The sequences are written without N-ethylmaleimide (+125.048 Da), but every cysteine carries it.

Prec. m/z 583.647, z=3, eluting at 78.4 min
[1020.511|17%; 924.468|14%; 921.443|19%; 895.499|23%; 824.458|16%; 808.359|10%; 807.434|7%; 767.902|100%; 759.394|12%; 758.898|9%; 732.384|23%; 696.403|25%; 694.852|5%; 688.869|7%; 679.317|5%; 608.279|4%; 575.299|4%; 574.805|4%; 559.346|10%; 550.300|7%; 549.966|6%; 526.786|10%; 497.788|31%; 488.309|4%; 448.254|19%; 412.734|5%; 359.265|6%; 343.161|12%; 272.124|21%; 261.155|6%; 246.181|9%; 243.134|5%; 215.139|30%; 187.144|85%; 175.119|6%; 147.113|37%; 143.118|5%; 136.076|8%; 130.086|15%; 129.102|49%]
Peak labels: 129.10 [y1-H2O] | 130.09 [y1-NH3] | 147.11 [y1] | 187.14 [a2] | 215.14 [b2] | 261.16 [y2] | 549.97 [y15^3+] | 550.30 [y15^3+ isotope] | 688.87 [y12^2+] | 732.38 [y13^2+] | 758.90 [y14-H2O^2+] | 759.39 [y14-NH3^2+] | 767.90 [y14^2+]
Putative IDs:
* TLASGDRFKEGVNINK, 0.90
Mods: none | Chemical formula: C75H125N23O25 | Calculated monoisotopic mass: 1747.9217 Da | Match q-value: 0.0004 | From protein: EG:BACR25B3.9 protein (Klp3A, Q9XZ29) | Position in protein: 249-264 | Organism: Drosophila melanogaster | Observed mass: 1747.919 Da | Residues the ladder does not order: G5-I14

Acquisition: The sample under study is from Drosophila melanogaster. Recorded for this sample: strain: S2R+; material: cells; genotype: control knockdown (lacZ dsRNA). enzyme=trypsin. Data were collected with HCD fragmentation on Q Exactive Plus.